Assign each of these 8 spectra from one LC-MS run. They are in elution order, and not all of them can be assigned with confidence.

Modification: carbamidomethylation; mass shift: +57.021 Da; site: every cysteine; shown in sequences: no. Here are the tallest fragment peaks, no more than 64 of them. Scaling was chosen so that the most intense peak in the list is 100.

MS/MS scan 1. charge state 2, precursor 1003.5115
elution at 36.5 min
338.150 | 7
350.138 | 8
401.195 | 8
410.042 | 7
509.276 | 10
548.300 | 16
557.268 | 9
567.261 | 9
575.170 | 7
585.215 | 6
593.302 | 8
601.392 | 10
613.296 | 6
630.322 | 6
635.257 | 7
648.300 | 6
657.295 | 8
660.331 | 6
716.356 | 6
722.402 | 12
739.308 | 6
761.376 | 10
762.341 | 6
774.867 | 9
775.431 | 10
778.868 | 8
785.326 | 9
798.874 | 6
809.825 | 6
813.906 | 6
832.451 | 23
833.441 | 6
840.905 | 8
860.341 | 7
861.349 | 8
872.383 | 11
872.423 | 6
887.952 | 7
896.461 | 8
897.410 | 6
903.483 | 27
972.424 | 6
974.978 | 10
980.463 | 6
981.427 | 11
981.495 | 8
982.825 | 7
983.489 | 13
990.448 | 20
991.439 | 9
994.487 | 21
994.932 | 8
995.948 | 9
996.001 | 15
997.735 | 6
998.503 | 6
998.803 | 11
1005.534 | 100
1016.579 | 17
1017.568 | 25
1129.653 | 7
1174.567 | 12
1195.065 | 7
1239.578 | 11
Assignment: VDYGEANQILAGNISVNTK 90%
Elemental formula: C86H140N24O31; Bonds covered: 8 of 18; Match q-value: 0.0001; Residues the ladder does not order: V1-D2, Y3-A6, N7-Q8, N13-I14, S15-K19
Peak labels:
338.150 | 7 [unassigned]
350.138 | 8 [unassigned]
401.195 | 8 [unassigned]
410.042 | 7 [unassigned]
509.276 | 10 [unassigned]
548.300 | 16 [y5]
557.268 | 9 [unassigned]
567.261 | 9 [unassigned]
575.170 | 7 [unassigned]
585.215 | 6 [unassigned]
593.302 | 8 [unassigned]
601.392 | 10 [unassigned]
613.296 | 6 [unassigned]
630.322 | 6 [unassigned]
635.257 | 7 [b6]
648.300 | 6 [unassigned]
657.295 | 8 [unassigned]
660.331 | 6 [unassigned]
716.356 | 6 [unassigned]
722.402 | 12 [unassigned]
739.308 | 6 [unassigned]
761.376 | 10 [unassigned]
762.341 | 6 [unassigned]
774.867 | 9 [unassigned]
775.431 | 10 [y7]
778.868 | 8 [unassigned]
785.326 | 9 [unassigned]
798.874 | 6 [unassigned]
809.825 | 6 [unassigned]
813.906 | 6 [unassigned]
832.451 | 23 [y8]
833.441 | 6 [unassigned]
840.905 | 8 [unassigned]
860.341 | 7 [b8-NH3]
861.349 | 8 [unassigned]
872.383 | 11 [unassigned]
872.423 | 6 [unassigned]
887.952 | 7 [y17-NH3++]
896.461 | 8 [y17++]
897.410 | 6 [unassigned]
903.483 | 27 [y9]
972.424 | 6 [b9-H2O]
974.978 | 10 [unassigned]
980.463 | 6 [unassigned]
981.427 | 11 [unassigned]
981.495 | 8 [unassigned]
982.825 | 7 [unassigned]
983.489 | 13 [unassigned]
990.448 | 20 [b9]
991.439 | 9 [unassigned]
994.487 | 21 [unassigned]
994.932 | 8 [unassigned]
995.948 | 9 [unassigned]
996.001 | 15 [unassigned]
997.735 | 6 [unassigned]
998.503 | 6 [unassigned]
998.803 | 11 [unassigned]
1005.534 | 100 [unassigned]
1016.579 | 17 [y10]
1017.568 | 25 [unassigned]
1129.653 | 7 [y11]
1174.567 | 12 [b11]
1195.065 | 7 [unassigned]
1239.578 | 11 [unassigned]

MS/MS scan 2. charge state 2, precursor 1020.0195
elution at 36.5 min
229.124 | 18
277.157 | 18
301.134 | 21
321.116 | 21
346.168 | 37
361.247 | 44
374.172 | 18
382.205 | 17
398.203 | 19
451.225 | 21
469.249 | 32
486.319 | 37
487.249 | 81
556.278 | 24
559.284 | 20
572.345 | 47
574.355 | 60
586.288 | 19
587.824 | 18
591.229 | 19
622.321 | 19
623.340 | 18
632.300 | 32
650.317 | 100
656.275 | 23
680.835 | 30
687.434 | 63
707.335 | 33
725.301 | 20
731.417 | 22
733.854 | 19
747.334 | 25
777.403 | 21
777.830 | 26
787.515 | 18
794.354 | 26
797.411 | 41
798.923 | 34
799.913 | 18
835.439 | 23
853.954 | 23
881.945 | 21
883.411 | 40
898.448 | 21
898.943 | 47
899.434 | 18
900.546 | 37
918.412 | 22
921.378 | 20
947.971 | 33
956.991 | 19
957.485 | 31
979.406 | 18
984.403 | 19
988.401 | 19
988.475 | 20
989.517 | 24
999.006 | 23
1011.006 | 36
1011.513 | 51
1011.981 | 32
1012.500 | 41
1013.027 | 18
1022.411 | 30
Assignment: DAFLHYHDLGPNLASQLK 60% or anything else 40%
Peak labels:
229.124 | 18 [unassigned]
277.157 | 18 [unassigned]
301.134 | 21 [unassigned]
321.116 | 21 [unassigned]
346.168 | 37 [unassigned]
361.247 | 44 [unassigned]
374.172 | 18 [unassigned]
382.205 | 17 [unassigned]
398.203 | 19 [unassigned]
451.225 | 21 [unassigned]
469.249 | 32 [unassigned]
486.319 | 37 [unassigned]
487.249 | 81 [unassigned]
556.278 | 24 [unassigned]
559.284 | 20 [unassigned]
572.345 | 47 [unassigned]
574.355 | 60 [unassigned]
586.288 | 19 [unassigned]
587.824 | 18 [unassigned]
591.229 | 19 [unassigned]
622.321 | 19 [unassigned]
623.340 | 18 [unassigned]
632.300 | 32 [unassigned]
650.317 | 100 [unassigned]
656.275 | 23 [unassigned]
680.835 | 30 [unassigned]
687.434 | 63 [unassigned]
707.335 | 33 [unassigned]
725.301 | 20 [unassigned]
731.417 | 22 [unassigned]
733.854 | 19 [unassigned]
747.334 | 25 [b6]
777.403 | 21 [unassigned]
777.830 | 26 [unassigned]
787.515 | 18 [unassigned]
794.354 | 26 [unassigned]
797.411 | 41 [unassigned]
798.923 | 34 [unassigned]
799.913 | 18 [unassigned]
835.439 | 23 [unassigned]
853.954 | 23 [unassigned]
881.945 | 21 [unassigned]
883.411 | 40 [unassigned]
898.448 | 21 [unassigned]
898.943 | 47 [unassigned]
899.434 | 18 [unassigned]
900.546 | 37 [unassigned]
918.412 | 22 [unassigned]
921.378 | 20 [unassigned]
947.971 | 33 [unassigned]
956.991 | 19 [unassigned]
957.485 | 31 [unassigned]
979.406 | 18 [unassigned]
984.403 | 19 [unassigned]
988.401 | 19 [unassigned]
988.475 | 20 [unassigned]
989.517 | 24 [unassigned]
999.006 | 23 [unassigned]
1011.006 | 36 [precursor-H2O++]
1011.513 | 51 [precursor-NH3++]
1011.981 | 32 [unassigned]
1012.500 | 41 [unassigned]
1013.027 | 18 [unassigned]
1022.411 | 30 [unassigned]
Likely also present: GASSALYGSEAM[Oxidation]GGVINVITK [z=2] - 361.247: y3 | 487.249: b6 | 574.355: y5 | 650.317: b7 | 707.335: b8 | 900.546: y9

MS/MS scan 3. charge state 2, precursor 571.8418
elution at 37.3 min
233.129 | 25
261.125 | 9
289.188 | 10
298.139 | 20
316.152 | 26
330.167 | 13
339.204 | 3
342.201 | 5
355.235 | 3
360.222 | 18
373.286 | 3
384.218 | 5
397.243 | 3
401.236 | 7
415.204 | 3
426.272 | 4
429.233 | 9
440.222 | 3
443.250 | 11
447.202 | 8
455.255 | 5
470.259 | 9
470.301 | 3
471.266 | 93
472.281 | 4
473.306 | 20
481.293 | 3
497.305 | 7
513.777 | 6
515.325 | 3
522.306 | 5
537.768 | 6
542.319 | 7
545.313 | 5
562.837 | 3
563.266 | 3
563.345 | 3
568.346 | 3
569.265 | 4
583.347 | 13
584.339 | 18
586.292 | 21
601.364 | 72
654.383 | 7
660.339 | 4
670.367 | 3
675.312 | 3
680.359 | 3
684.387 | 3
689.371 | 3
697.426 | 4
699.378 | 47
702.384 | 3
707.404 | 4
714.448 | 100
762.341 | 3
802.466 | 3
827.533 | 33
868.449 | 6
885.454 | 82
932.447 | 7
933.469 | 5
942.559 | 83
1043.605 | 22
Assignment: VTDLLQLAAAK 99%
Elemental formula: C51H91N13O16; Bonds covered: 8 of 10; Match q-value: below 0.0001; Residues the ladder does not order: A9-K11
Peak labels:
233.129 | 25 [unassigned]
261.125 | 9 [unassigned]
289.188 | 10 [y3]
298.139 | 20 [b3-H2O]
316.152 | 26 [b3]
330.167 | 13 [internal-TDL]
339.204 | 3 [unassigned]
342.201 | 5 [internal-DLL]
355.235 | 3 [internal-LLQ]
360.222 | 18 [y4]
373.286 | 3 [unassigned]
384.218 | 5 [unassigned]
397.243 | 3 [unassigned]
401.236 | 7 [a4]
415.204 | 3 [unassigned]
426.272 | 4 [internal-LQLA]
429.233 | 9 [b4]
440.222 | 3 [unassigned]
443.250 | 11 [internal-TDLL]
447.202 | 8 [unassigned]
455.255 | 5 [unassigned]
470.259 | 9 [internal-DLLQ]
470.301 | 3 [unassigned]
471.266 | 93 [unassigned]
472.281 | 4 [unassigned]
473.306 | 20 [y5]
481.293 | 3 [unassigned]
497.305 | 7 [unassigned]
513.777 | 6 [unassigned]
515.325 | 3 [unassigned]
522.306 | 5 [y10++]
537.768 | 6 [unassigned]
542.319 | 7 [b5]
545.313 | 5 [unassigned]
562.837 | 3 [precursor-H2O++]
563.266 | 3 [unassigned]
563.345 | 3 [unassigned]
568.346 | 3 [unassigned]
569.265 | 4 [unassigned]
583.347 | 13 [unassigned]
584.339 | 18 [y6-NH3]
586.292 | 21 [unassigned]
601.364 | 72 [y6]
654.383 | 7 [unassigned]
660.339 | 4 [unassigned]
670.367 | 3 [unassigned]
675.312 | 3 [unassigned]
680.359 | 3 [unassigned]
684.387 | 3 [unassigned]
689.371 | 3 [unassigned]
697.426 | 4 [y7-NH3]
699.378 | 47 [unassigned]
702.384 | 3 [unassigned]
707.404 | 4 [unassigned]
714.448 | 100 [y7]
762.341 | 3 [unassigned]
802.466 | 3 [unassigned]
827.533 | 33 [y8]
868.449 | 6 [unassigned]
885.454 | 82 [unassigned]
932.447 | 7 [unassigned]
933.469 | 5 [unassigned]
942.559 | 83 [y9]
1043.605 | 22 [y10]

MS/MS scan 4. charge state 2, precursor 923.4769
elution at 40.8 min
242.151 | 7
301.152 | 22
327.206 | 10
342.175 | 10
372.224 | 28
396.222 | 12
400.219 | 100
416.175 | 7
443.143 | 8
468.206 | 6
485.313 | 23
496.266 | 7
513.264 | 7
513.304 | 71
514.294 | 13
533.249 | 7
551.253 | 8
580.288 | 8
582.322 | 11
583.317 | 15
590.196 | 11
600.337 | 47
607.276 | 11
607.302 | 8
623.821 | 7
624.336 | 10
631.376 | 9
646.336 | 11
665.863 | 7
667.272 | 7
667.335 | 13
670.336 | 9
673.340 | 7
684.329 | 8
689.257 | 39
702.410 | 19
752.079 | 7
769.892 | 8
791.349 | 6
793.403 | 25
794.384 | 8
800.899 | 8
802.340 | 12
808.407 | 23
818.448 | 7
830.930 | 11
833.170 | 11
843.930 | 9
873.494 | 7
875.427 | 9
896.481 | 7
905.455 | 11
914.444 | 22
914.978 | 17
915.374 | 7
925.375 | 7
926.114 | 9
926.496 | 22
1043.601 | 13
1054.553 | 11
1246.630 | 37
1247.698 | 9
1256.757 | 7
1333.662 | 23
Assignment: SVNVISPENIFIEEGAK 90%
Elemental formula: C82H132N20O28; Bonds covered: 7 of 16; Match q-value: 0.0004; Residues the ladder does not order: S1-N3, P7-I10, E13-K17
Peak labels:
242.151 | 7 [unassigned]
301.152 | 22 [b3]
327.206 | 10 [internal-NVI]
342.175 | 10 [unassigned]
372.224 | 28 [a4]
396.222 | 12 [unassigned]
400.219 | 100 [b4]
416.175 | 7 [unassigned]
443.143 | 8 [unassigned]
468.206 | 6 [unassigned]
485.313 | 23 [unassigned]
496.266 | 7 [unassigned]
513.264 | 7 [unassigned]
513.304 | 71 [b5]
514.294 | 13 [unassigned]
533.249 | 7 [y5]
551.253 | 8 [unassigned]
580.288 | 8 [unassigned]
582.322 | 11 [b6-H2O]
583.317 | 15 [b6-NH3]
590.196 | 11 [unassigned]
600.337 | 47 [b6]
607.276 | 11 [unassigned]
607.302 | 8 [unassigned]
623.821 | 7 [y11++]
624.336 | 10 [unassigned]
631.376 | 9 [unassigned]
646.336 | 11 [y6]
665.863 | 7 [unassigned]
667.272 | 7 [unassigned]
667.335 | 13 [y12++]
670.336 | 9 [unassigned]
673.340 | 7 [unassigned]
684.329 | 8 [unassigned]
689.257 | 39 [unassigned]
702.410 | 19 [unassigned]
752.079 | 7 [unassigned]
769.892 | 8 [unassigned]
791.349 | 6 [unassigned]
793.403 | 25 [y7]
794.384 | 8 [unassigned]
800.899 | 8 [unassigned]
802.340 | 12 [unassigned]
808.407 | 23 [unassigned]
818.448 | 7 [unassigned]
830.930 | 11 [unassigned]
833.170 | 11 [unassigned]
843.930 | 9 [unassigned]
873.494 | 7 [unassigned]
875.427 | 9 [unassigned]
896.481 | 7 [unassigned]
905.455 | 11 [unassigned]
914.444 | 22 [unassigned]
914.978 | 17 [precursor-NH3++]
915.374 | 7 [unassigned]
925.375 | 7 [unassigned]
926.114 | 9 [unassigned]
926.496 | 22 [unassigned]
1043.601 | 13 [unassigned]
1054.553 | 11 [unassigned]
1246.630 | 37 [y11]
1247.698 | 9 [unassigned]
1256.757 | 7 [unassigned]
1333.662 | 23 [y12]

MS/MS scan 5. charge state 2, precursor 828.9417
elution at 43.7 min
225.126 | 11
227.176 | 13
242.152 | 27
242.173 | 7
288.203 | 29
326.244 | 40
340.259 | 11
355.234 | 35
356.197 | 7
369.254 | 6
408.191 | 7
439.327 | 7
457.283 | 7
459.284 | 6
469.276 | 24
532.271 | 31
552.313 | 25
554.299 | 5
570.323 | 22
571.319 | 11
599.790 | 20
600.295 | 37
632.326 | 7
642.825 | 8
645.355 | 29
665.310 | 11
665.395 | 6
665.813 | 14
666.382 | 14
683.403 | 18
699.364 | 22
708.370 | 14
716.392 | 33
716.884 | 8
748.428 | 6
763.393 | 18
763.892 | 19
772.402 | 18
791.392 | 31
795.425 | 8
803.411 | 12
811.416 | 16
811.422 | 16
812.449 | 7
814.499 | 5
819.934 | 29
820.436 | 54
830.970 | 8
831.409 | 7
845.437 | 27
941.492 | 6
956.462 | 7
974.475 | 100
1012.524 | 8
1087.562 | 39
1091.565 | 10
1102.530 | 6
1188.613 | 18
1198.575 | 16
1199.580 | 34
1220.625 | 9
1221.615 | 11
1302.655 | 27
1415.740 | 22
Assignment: IQLNTIEEAIEDIR 99%
Elemental formula: C71H121N19O26; Bonds covered: 11 of 13; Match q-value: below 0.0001; Residues the ladder does not order: E11-D12, I13-R14
Peak labels:
225.126 | 11 [b2-NH3]
227.176 | 13 [unassigned]
242.152 | 27 [b2]
242.173 | 7 [unassigned]
288.203 | 29 [y2]
326.244 | 40 [unassigned]
340.259 | 11 [unassigned]
355.234 | 35 [b3]
356.197 | 7 [unassigned]
369.254 | 6 [unassigned]
408.191 | 7 [unassigned]
439.327 | 7 [unassigned]
457.283 | 7 [unassigned]
459.284 | 6 [unassigned]
469.276 | 24 [b4]
532.271 | 31 [y4]
552.313 | 25 [b5-H2O]
554.299 | 5 [unassigned]
570.323 | 22 [b5]
571.319 | 11 [unassigned]
599.790 | 20 [unassigned]
600.295 | 37 [unassigned]
632.326 | 7 [unassigned]
642.825 | 8 [y11-H2O++]
645.355 | 29 [y5]
665.310 | 11 [unassigned]
665.395 | 6 [b6-H2O]
665.813 | 14 [unassigned]
666.382 | 14 [b6-NH3]
683.403 | 18 [b6]
699.364 | 22 [y6-NH3]
708.370 | 14 [y12++]
716.392 | 33 [y6]
716.884 | 8 [unassigned]
748.428 | 6 [unassigned]
763.393 | 18 [y13-H2O++]
763.892 | 19 [y13-NH3++]
772.402 | 18 [y13++]
791.392 | 31 [unassigned]
795.425 | 8 [b7-NH3]
803.411 | 12 [unassigned]
811.416 | 16 [unassigned]
811.422 | 16 [unassigned]
812.449 | 7 [b7]
814.499 | 5 [unassigned]
819.934 | 29 [precursor-H2O++]
820.436 | 54 [precursor-NH3++]
830.970 | 8 [unassigned]
831.409 | 7 [unassigned]
845.437 | 27 [y7]
941.492 | 6 [b8]
956.462 | 7 [y8-H2O]
974.475 | 100 [y8]
1012.524 | 8 [b9]
1087.562 | 39 [y9]
1091.565 | 10 [unassigned]
1102.530 | 6 [unassigned]
1188.613 | 18 [y10]
1198.575 | 16 [unassigned]
1199.580 | 34 [unassigned]
1220.625 | 9 [unassigned]
1221.615 | 11 [unassigned]
1302.655 | 27 [y11]
1415.740 | 22 [y12]

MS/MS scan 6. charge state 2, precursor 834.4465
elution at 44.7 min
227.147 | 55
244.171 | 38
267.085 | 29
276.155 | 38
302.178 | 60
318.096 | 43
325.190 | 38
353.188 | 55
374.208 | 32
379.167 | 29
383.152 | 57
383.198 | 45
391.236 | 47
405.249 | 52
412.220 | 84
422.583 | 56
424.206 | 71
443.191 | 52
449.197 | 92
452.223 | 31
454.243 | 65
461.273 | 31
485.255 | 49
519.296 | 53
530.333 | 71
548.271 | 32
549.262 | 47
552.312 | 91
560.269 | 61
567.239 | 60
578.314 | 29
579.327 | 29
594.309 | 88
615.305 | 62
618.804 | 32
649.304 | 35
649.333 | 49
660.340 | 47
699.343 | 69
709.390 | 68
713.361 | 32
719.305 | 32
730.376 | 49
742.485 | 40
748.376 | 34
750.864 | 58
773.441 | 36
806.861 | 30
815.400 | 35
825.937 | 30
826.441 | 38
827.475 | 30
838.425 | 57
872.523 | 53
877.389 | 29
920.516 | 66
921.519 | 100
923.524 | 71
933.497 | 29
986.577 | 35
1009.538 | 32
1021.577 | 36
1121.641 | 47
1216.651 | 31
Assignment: VATFETVFLVVADEK 90%
Elemental formula: C78H122N16O24; Bonds covered: 4 of 14; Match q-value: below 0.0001; Residues the ladder does not order: V1-E5, T6-V7, L9-D13, E14-K15
Peak labels:
227.147 | 55 [unassigned]
244.171 | 38 [unassigned]
267.085 | 29 [unassigned]
276.155 | 38 [y2]
302.178 | 60 [unassigned]
318.096 | 43 [unassigned]
325.190 | 38 [unassigned]
353.188 | 55 [unassigned]
374.208 | 32 [unassigned]
379.167 | 29 [unassigned]
383.152 | 57 [unassigned]
383.198 | 45 [unassigned]
391.236 | 47 [unassigned]
405.249 | 52 [unassigned]
412.220 | 84 [unassigned]
422.583 | 56 [unassigned]
424.206 | 71 [unassigned]
443.191 | 52 [unassigned]
449.197 | 92 [unassigned]
452.223 | 31 [unassigned]
454.243 | 65 [unassigned]
461.273 | 31 [unassigned]
485.255 | 49 [unassigned]
519.296 | 53 [unassigned]
530.333 | 71 [unassigned]
548.271 | 32 [b5]
549.262 | 47 [unassigned]
552.312 | 91 [y10-NH3++]
560.269 | 61 [unassigned]
567.239 | 60 [unassigned]
578.314 | 29 [unassigned]
579.327 | 29 [unassigned]
594.309 | 88 [unassigned]
615.305 | 62 [unassigned]
618.804 | 32 [unassigned]
649.304 | 35 [unassigned]
649.333 | 49 [unassigned]
660.340 | 47 [unassigned]
699.343 | 69 [unassigned]
709.390 | 68 [unassigned]
713.361 | 32 [unassigned]
719.305 | 32 [unassigned]
730.376 | 49 [b7-H2O]
742.485 | 40 [unassigned]
748.376 | 34 [b7]
750.864 | 58 [unassigned]
773.441 | 36 [y7]
806.861 | 30 [unassigned]
815.400 | 35 [unassigned]
825.937 | 30 [precursor-NH3++]
826.441 | 38 [precursor-NH3++ isotope]
827.475 | 30 [unassigned]
838.425 | 57 [unassigned]
872.523 | 53 [unassigned]
877.389 | 29 [unassigned]
920.516 | 66 [y8]
921.519 | 100 [unassigned]
923.524 | 71 [unassigned]
933.497 | 29 [unassigned]
986.577 | 35 [unassigned]
1009.538 | 32 [unassigned]
1021.577 | 36 [unassigned]
1121.641 | 47 [unassigned]
1216.651 | 31 [unassigned]

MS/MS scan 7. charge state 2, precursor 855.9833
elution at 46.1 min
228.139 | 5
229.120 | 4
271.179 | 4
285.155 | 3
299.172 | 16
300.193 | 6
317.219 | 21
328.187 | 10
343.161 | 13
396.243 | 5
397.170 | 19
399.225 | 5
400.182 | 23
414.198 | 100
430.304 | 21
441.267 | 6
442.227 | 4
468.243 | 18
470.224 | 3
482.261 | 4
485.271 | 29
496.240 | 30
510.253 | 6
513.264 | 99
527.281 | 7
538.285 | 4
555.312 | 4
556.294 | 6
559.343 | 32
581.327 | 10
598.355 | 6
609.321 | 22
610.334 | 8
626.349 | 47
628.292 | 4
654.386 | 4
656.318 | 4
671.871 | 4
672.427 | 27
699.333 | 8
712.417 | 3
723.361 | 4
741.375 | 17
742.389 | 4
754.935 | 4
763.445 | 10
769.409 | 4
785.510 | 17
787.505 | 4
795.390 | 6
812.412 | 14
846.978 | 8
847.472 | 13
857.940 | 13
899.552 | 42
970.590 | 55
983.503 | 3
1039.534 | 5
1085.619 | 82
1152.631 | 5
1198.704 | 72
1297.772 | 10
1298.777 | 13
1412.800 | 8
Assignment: ANIDVLDANLLELLGK 99%
Elemental formula: C76H131N19O25; Bonds covered: 12 of 15; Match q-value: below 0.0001; Residues the ladder does not order: A1-N2, L14-K16
Peak labels:
228.139 | 5 [unassigned]
229.120 | 4 [unassigned]
271.179 | 4 [a3]
285.155 | 3 [unassigned]
299.172 | 16 [b3]
300.193 | 6 [y3-NH3]
317.219 | 21 [y3]
328.187 | 10 [internal-IDV]
343.161 | 13 [internal-NID]
396.243 | 5 [unassigned]
397.170 | 19 [b4-NH3]
399.225 | 5 [internal-VLDA]
400.182 | 23 [unassigned]
414.198 | 100 [b4]
430.304 | 21 [y4]
441.267 | 6 [internal-IDVL]
442.227 | 4 [internal-NIDV]
468.243 | 18 [unassigned]
470.224 | 3 [unassigned]
482.261 | 4 [unassigned]
485.271 | 29 [a5]
496.240 | 30 [b5-NH3]
510.253 | 6 [unassigned]
513.264 | 99 [b5]
527.281 | 7 [unassigned]
538.285 | 4 [unassigned]
555.312 | 4 [unassigned]
556.294 | 6 [unassigned]
559.343 | 32 [y5]
581.327 | 10 [unassigned]
598.355 | 6 [a6]
609.321 | 22 [b6-NH3]
610.334 | 8 [unassigned]
626.349 | 47 [b6]
628.292 | 4 [unassigned]
654.386 | 4 [unassigned]
656.318 | 4 [unassigned]
671.871 | 4 [unassigned]
672.427 | 27 [y6]
699.333 | 8 [unassigned]
712.417 | 3 [unassigned]
723.361 | 4 [b7-H2O]
741.375 | 17 [b7]
742.389 | 4 [unassigned]
754.935 | 4 [y14-NH3++]
763.445 | 10 [y14++]
769.409 | 4 [unassigned]
785.510 | 17 [y7]
787.505 | 4 [unassigned]
795.390 | 6 [b8-NH3]
812.412 | 14 [b8]
846.978 | 8 [precursor-H2O++]
847.472 | 13 [precursor-NH3++]
857.940 | 13 [unassigned]
899.552 | 42 [y8]
970.590 | 55 [y9]
983.503 | 3 [unassigned]
1039.534 | 5 [b10]
1085.619 | 82 [y10]
1152.631 | 5 [b11]
1198.704 | 72 [y11]
1297.772 | 10 [y12]
1298.777 | 13 [y12 isotope]
1412.800 | 8 [y13]

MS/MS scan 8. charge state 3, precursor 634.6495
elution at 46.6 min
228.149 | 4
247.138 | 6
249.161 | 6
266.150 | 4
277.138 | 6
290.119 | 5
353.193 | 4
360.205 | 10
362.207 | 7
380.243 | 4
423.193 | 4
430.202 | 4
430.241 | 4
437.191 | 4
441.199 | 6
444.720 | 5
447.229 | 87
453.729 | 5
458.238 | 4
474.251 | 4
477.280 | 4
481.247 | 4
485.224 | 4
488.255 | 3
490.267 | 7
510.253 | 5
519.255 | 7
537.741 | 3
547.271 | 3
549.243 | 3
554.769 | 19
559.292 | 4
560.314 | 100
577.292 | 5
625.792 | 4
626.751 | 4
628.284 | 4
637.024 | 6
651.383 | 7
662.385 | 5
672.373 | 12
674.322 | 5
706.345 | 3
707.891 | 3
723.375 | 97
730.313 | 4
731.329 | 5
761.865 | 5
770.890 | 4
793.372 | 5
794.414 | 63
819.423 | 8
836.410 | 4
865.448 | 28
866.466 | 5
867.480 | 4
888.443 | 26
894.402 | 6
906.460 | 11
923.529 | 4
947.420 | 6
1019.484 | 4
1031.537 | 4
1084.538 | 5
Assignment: AIFQSIETM[Oxidation]AAYISANR 90%
Elemental formula: C83H132N22O27S; Bonds covered: 5 of 16; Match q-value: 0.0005; Residues the ladder does not order: A1-M9, S14-R17
Peak labels:
228.149 | 4 [unassigned]
247.138 | 6 [unassigned]
249.161 | 6 [unassigned]
266.150 | 4 [unassigned]
277.138 | 6 [unassigned]
290.119 | 5 [unassigned]
353.193 | 4 [unassigned]
360.205 | 10 [unassigned]
362.207 | 7 [unassigned]
380.243 | 4 [unassigned]
423.193 | 4 [unassigned]
430.202 | 4 [y4-NH3]
430.241 | 4 [unassigned]
437.191 | 4 [unassigned]
441.199 | 6 [unassigned]
444.720 | 5 [unassigned]
447.229 | 87 [y4]
453.729 | 5 [unassigned]
458.238 | 4 [unassigned]
474.251 | 4 [unassigned]
477.280 | 4 [unassigned]
481.247 | 4 [unassigned]
485.224 | 4 [unassigned]
488.255 | 3 [unassigned]
490.267 | 7 [unassigned]
510.253 | 5 [unassigned]
519.255 | 7 [unassigned]
537.741 | 3 [unassigned]
547.271 | 3 [unassigned]
549.243 | 3 [unassigned]
554.769 | 19 [unassigned]
559.292 | 4 [unassigned]
560.314 | 100 [y5]
577.292 | 5 [unassigned]
625.792 | 4 [unassigned]
626.751 | 4 [unassigned]
628.284 | 4 [unassigned]
637.024 | 6 [unassigned]
651.383 | 7 [unassigned]
662.385 | 5 [unassigned]
672.373 | 12 [unassigned]
674.322 | 5 [unassigned]
706.345 | 3 [y6-NH3]
707.891 | 3 [unassigned]
723.375 | 97 [y6]
730.313 | 4 [unassigned]
731.329 | 5 [unassigned]
761.865 | 5 [unassigned]
770.890 | 4 [unassigned]
793.372 | 5 [unassigned]
794.414 | 63 [y7]
819.423 | 8 [unassigned]
836.410 | 4 [unassigned]
865.448 | 28 [y8]
866.466 | 5 [unassigned]
867.480 | 4 [unassigned]
888.443 | 26 [unassigned]
894.402 | 6 [unassigned]
906.460 | 11 [unassigned]
923.529 | 4 [unassigned]
947.420 | 6 [unassigned]
1019.484 | 4 [b9-H2O]
1031.537 | 4 [unassigned]
1084.538 | 5 [unassigned]

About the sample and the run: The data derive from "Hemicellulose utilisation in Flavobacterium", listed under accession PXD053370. The sample was obtained from Flavobacterium sp. F52. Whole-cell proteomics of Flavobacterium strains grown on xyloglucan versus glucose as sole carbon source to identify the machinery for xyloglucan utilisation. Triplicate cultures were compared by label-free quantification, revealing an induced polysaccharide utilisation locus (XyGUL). Conditions of this sample: material: whole cells; medium: minimal A medium with glucose. Enzyme: trypsin. The experiment used Orbitrap Fusion as its mass spectrometer.